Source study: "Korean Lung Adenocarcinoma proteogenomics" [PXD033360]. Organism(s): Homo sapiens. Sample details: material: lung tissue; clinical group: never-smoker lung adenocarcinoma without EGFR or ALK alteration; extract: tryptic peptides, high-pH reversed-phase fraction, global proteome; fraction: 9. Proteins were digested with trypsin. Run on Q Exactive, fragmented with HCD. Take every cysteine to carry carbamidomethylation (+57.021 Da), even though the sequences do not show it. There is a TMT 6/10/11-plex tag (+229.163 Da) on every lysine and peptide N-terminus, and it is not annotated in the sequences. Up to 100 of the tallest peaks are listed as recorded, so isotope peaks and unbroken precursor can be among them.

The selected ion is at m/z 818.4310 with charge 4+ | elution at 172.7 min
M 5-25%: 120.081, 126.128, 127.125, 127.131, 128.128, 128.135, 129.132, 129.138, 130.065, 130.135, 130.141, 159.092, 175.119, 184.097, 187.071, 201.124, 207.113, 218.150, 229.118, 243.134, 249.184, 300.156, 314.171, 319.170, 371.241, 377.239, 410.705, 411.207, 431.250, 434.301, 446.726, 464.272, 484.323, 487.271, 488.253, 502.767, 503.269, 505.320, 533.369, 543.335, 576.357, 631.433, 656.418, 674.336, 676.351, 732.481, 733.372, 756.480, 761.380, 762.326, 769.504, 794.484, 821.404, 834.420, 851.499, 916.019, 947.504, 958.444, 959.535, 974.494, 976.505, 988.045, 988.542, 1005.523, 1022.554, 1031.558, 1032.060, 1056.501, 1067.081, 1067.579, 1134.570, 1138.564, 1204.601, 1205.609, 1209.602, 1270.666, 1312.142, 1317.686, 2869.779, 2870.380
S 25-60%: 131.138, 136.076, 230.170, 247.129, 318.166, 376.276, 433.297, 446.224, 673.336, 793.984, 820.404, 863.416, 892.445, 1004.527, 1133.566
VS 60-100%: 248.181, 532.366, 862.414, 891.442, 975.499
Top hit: FSPDGELYASGSEDGTLRLWQTVVGK 0.99
Mods: only the fixed ones
Precursor mass error: -0.8 ppm
Intensity explained: 55%
Cleavages seen: 19 of 25
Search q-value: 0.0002
Protein match: Serine-threonine kinase receptor-associated protein (STRAP, Q9Y3F4)
Protein positions: 273-298
Precursor neutral mass: 3269.695 Da
Order not fixed by the main ion series: P3-D4, G15-R18, L19-Q21
Fragment matches: 862.414 is b6, 532.366 is y3, 975.499 is b7, 136.076 is imm Y, 433.297 is y2, 230.170 is intact tag, 131.138 is reporter ion, 376.276 is y1, 793.984 is y12(2+), 863.416 is b6 iso1, 128.135 is reporter ion, 676.351 is b4, 129.138 is reporter ion, 976.505 is b7 iso1, 127.131 is reporter ion, 127.125 is reporter ion, 159.092 is imm W, 794.484 is y12(2+) iso1, 120.081 is imm F, 1031.558 is y17(2+), 988.045 is y16(2+), 733.372 is b5, 371.241 is int(TLR), 464.272 is b2, 128.128 is reporter ion, 1032.060 is y17(2+) iso1, 1138.564 is b8, 243.134 is int(EL), 129.132 is reporter ion, 130.135 is reporter ion, 126.128 is reporter ion, 533.369 is y3 iso1, 851.499 is y13(2+), 1056.501 is b18(2+), 947.504 is a7, 130.141 is reporter ion, 484.323 is int(TLRL), 988.542 is y16(2+) iso1, 834.420 is a6, 959.535 is y15(2+), 732.481 is y5, 631.433 is y4, 1209.602 is b9, 300.156 is int(GEL), 377.239 is b1, 434.301 is y2 iso1, 916.019 is y14(2+), 187.071 is int(GE), 201.124 is int(TV), 1067.081 is y18(2+), 1067.579 is y18(2+) iso1, 1022.554 is y17-18(2+)